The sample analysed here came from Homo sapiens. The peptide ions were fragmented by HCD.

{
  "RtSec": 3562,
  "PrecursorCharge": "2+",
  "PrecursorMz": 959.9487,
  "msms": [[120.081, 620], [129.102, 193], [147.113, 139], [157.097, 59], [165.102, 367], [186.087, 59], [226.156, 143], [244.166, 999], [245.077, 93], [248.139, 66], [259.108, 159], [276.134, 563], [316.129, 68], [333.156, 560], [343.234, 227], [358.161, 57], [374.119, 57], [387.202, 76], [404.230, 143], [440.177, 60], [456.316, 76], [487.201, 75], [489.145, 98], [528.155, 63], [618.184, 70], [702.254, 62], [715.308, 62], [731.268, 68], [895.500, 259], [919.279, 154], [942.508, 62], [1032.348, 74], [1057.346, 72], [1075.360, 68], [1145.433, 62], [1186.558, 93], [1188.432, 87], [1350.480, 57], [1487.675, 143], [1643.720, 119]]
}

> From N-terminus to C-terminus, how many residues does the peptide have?
Residue count: 17.

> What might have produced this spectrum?
FQGVGDEEDEDEIIVPK 0.99

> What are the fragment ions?
147.113: y1, 244.166: y2, 343.234: y3, 456.316: y4, 942.508: y8, 1487.675: y13, 276.134: b2, 333.156: b3, 129.102: y1-H2O, 226.156: y2-H2O, 259.108: b2-NH3, 316.129: b3-NH3, 715.308: b7-H2O, 248.139: a2, 157.097: GV internal, 186.087: QG internal, 245.077: DE internal, 358.161: DEI internal, 374.119: DEE internal, 487.201: EDEI internal, 489.145: DEED internal, 120.081: imm F